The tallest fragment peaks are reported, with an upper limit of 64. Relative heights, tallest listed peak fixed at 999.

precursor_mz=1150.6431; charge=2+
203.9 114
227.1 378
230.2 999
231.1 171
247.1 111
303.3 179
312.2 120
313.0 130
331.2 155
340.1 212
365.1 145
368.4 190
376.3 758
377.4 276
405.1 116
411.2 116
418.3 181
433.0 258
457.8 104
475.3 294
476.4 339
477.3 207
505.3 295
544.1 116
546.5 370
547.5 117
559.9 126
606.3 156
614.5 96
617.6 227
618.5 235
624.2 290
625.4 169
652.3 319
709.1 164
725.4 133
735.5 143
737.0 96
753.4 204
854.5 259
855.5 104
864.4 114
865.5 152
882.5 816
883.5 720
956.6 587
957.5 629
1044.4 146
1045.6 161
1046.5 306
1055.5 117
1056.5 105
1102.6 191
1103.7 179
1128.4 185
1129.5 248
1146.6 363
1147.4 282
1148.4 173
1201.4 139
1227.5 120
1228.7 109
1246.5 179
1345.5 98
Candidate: [TMT6plex]-TSSFTEYTVVPEIAAVK[TMT6plex]
Confidence in the match: very high, 99%
Mass error: -0.0 ppm | Bonds covered: 14 of 16 | Protein match: Alcohol dehydrogenase 6A (class V) (Adh6a, E9Q5Z6) | Location: 144-160
Peak annotations: a1 (303.3), b1 (331.2), y1 (376.3), y1 M+1 (377.4), b2 (418.3), y2 (475.3), b3 (505.3), y3 (546.5), y3 M+1 (547.5), y4 (617.6), b4 (652.3), a5 (725.4), b5-18 (735.5), b5 (753.4), a6 (854.5), b6-18 (864.4), b6 (882.5), y7 (956.6), b7 (1045.6), y8 (1055.5), b8 (1146.6), b8 M+1 (1147.4)

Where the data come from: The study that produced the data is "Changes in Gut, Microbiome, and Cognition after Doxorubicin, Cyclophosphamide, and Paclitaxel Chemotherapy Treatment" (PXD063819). Sampled organism(s): Mus musculus. Cleaved with trypsin. Mass spectrometer used: Orbitrap Eclipse. Fragment tolerance: 0.5 m/z.